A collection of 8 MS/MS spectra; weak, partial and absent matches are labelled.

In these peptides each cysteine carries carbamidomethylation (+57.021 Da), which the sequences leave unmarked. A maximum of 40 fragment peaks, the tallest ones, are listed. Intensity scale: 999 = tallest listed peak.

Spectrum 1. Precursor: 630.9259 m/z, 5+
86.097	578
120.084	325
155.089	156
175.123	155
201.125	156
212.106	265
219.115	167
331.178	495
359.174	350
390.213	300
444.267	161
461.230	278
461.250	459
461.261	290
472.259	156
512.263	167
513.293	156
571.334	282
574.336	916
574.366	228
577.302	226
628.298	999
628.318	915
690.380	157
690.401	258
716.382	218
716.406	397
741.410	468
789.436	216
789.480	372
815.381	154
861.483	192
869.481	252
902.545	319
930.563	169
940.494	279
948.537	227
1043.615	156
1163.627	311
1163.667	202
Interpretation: RQVEDLQATFSSIHSFQDLSSSILAQSR (60%); or anything else (40%)
Precursor neutral mass: 3149.593 Da
Matched peaks:
Imm-L/I	86.097
Imm-F	120.084
y1	175.123
y3	390.213
y4	461.250
b9-H2O++	512.263
y5	574.336
b5	628.318
y8	861.483
b8	940.494

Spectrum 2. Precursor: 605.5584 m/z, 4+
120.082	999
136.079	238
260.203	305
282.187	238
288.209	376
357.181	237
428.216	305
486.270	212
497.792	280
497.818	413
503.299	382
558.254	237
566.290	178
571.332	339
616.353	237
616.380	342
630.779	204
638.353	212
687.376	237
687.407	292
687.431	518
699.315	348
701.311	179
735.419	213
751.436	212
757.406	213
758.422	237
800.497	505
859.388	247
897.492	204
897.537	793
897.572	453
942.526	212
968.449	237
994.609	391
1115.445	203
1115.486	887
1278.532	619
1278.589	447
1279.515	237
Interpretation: FSEAEHWLDYFPPLAIQDLK (90%)
Cleavages seen: 6 of 19 | Taxon: Homo sapiens | Precursor neutral mass: 2418.204 Da
Matched peaks:
Imm-F	120.082
int. IQD	357.181
int. AIQD	428.216
y9++	497.792
b9++	558.254
y10++	571.332
b10-H2O++	630.779
int. PLAIQD	638.353
y6	687.407
y13-NH3++	758.422
y7	800.497
y8	897.537
y9	994.609
b9	1115.486
b10	1278.532

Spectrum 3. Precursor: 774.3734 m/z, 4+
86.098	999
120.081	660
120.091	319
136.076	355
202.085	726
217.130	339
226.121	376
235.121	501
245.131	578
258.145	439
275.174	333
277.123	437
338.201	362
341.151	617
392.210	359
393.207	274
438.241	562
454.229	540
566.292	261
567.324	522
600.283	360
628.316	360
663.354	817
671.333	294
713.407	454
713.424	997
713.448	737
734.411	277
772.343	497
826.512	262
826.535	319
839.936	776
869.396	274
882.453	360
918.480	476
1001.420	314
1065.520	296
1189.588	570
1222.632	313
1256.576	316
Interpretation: SNFEPFFMMIATPAPHSPWTAAPQYQK (90%)
Cleavages seen: 7 of 26 | Taxon: Homo sapiens | Precursor neutral mass: 3093.464 Da
Matched peaks:
Imm-L/I	86.098
Imm-F	120.081
Imm-Y	136.076
b2	202.085
y2-NH3	258.145
y2	275.174
y3	438.241
y4	566.292
y5	663.354
y15++	839.936
b7	869.396
b23-NH3++	1256.576

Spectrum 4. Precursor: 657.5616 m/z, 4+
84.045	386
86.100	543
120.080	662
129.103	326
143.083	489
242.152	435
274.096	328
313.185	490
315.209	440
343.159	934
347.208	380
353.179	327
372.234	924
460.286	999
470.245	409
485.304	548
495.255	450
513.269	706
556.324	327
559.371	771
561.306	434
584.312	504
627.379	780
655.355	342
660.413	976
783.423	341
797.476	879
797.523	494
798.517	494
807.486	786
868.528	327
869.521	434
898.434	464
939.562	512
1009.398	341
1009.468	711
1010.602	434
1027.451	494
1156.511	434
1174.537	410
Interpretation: ETGLSHLCEFIEDCEFTVLATR (90%)
Cleavages seen: 8 of 21 | Taxon: Homo sapiens | Precursor neutral mass: 2626.217 Da
Matched peaks:
Imm-E-H2O	84.045
Imm-L/I	86.100
Imm-F	120.080
y3	347.208
y4	460.286
y5	559.371
y6	660.413
y7	807.486
b8	898.434
b9-H2O	1009.468
b9	1027.451
b10-H2O	1156.511
b10	1174.537

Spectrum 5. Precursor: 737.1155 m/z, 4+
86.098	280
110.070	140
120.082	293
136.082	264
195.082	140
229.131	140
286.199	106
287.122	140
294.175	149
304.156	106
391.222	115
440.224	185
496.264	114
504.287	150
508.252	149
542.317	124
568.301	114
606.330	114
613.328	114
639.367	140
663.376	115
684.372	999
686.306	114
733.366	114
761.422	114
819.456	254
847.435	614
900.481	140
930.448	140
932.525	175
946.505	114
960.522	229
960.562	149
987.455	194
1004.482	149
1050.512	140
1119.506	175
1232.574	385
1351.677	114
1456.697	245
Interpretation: RGVELEYILETWSHLDEDQQELSR (90%)
Cleavages seen: 9 of 23 | Taxon: Homo sapiens | Precursor neutral mass: 2944.433 Da
Matched peaks:
Imm-L/I	86.098
Imm-H	110.070
y4	504.287
b6	684.372
b7	847.435
y23+++	930.448
a8	932.525
b8	960.522
y8-NH3	987.455
y8	1004.482
y9	1119.506
y10	1232.574
y12	1456.697

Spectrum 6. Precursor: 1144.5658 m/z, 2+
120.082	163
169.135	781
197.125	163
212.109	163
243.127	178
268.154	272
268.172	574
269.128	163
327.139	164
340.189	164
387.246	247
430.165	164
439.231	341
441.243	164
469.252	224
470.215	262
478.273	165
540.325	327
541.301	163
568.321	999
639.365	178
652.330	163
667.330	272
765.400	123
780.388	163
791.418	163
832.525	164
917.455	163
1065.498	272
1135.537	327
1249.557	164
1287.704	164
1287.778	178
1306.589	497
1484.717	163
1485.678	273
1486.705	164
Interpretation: [-17.0265]-QFLPVAFPVGNAFSYYQSNR (90%)
Cleavages seen: 7 of 19 | Taxon: Homo sapiens | Precursor neutral mass: 2287.117 Da
Matched peaks:
Imm-F	120.082
b4	469.252
a5	540.325
b5	568.321
b6	639.365
y5	667.330
y9	1135.537
y10	1249.557
y11	1306.589
y13-H2O	1484.717
y13-NH3	1485.678

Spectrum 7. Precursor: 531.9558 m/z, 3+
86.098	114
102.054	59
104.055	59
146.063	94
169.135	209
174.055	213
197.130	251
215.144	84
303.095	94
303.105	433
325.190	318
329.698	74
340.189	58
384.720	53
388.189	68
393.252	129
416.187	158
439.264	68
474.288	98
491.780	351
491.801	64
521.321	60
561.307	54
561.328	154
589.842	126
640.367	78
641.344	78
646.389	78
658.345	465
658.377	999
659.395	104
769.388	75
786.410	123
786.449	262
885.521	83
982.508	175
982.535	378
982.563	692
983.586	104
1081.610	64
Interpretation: [+42.0106]-MEIPVPVQPSWLR (99%)
Cleavages seen: 9 of 12 | Taxon: Homo sapiens | Precursor neutral mass: 1592.846 Da
Matched peaks:
Imm-L/I	86.098
Imm-E	102.054
Imm-M	104.055
a1	146.063
int. PV-CO	169.135
b1	174.055
int. PV	197.130
b2	303.105
int. PVQ	325.190
int. EIP	340.189
a3	388.189
int. PVPV	393.252
b3	416.187
y3	474.288
y8++	491.780
y4	561.307
y10++	589.842
y5-H2O	640.367
y5-NH3	641.344
y11++	646.389
y5	658.377
y6-NH3	769.388
y6	786.410
y8	982.535
y9	1081.610

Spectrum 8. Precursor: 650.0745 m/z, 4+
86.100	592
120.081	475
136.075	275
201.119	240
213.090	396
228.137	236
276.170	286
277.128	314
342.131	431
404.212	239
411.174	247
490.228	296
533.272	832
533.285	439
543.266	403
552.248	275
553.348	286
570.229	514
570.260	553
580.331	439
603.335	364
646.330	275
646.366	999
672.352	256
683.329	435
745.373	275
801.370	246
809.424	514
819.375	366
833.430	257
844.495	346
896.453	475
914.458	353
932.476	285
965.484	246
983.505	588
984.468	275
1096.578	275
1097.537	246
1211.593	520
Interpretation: FEVNISELPDEIDISSYIEQTR (90%)
Cleavages seen: 11 of 21 | Taxon: Homo sapiens | Precursor neutral mass: 2596.269 Da
Matched peaks:
Imm-F	120.081
Imm-Y	136.075
y2	276.170
int. PDE	342.131
b4	490.228
y4	533.272
y5	646.366
b6-H2O	672.352
int. PDEIDI	683.329
b7-H2O	801.370
y6	809.424
b7	819.375
y7	896.453
b8-H2O	914.458
b8	932.476
y8-H2O	965.484
y8	983.505
y9	1096.578
y10	1211.593

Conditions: The sample was obtained from Homo sapiens. Proteins were proteolysed with trypsin. Spectrometer: TripleTOF 5600.